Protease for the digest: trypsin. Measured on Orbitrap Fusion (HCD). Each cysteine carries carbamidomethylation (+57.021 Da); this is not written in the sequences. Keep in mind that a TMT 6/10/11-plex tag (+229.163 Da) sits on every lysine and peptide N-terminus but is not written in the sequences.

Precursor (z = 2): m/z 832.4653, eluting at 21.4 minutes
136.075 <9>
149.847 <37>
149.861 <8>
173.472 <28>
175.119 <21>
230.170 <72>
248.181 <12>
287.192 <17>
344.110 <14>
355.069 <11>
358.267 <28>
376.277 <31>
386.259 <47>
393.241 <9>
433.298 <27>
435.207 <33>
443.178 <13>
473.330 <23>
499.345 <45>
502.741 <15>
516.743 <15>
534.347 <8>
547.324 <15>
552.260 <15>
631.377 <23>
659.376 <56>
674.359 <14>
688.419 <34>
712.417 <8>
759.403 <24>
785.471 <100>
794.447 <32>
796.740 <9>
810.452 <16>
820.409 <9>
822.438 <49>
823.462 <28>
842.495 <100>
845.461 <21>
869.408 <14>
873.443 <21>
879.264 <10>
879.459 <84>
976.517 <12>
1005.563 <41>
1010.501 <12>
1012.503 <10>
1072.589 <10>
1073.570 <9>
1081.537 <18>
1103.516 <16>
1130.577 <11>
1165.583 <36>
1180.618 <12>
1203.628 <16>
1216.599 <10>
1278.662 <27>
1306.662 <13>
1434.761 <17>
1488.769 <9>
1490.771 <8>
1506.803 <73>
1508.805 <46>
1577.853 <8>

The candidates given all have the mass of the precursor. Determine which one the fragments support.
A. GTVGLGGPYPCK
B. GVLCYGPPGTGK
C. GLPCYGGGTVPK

B.

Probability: 99%
Fragment matches:
- 136.08: imm Y
- 230.17: whole tag
- 287.19: b1
- 358.27: a2
- 376.28: y1
- 386.26: b2
- 393.24: y6^2
- 433.30: y2
- 499.35: b3
- 534.35: y3
- 631.38: a4
- 659.38: b4
- 688.42: y5
- 785.47: y6
- 794.45: a5
- 822.44: b5
- 823.46: precursor-H2O^2
- 842.50: y7
- 879.46: b6
- 976.52: b7
- 1005.56: y8
- 1073.57: b8
- 1130.58: b9
- 1165.58: y9
- 1278.66: y10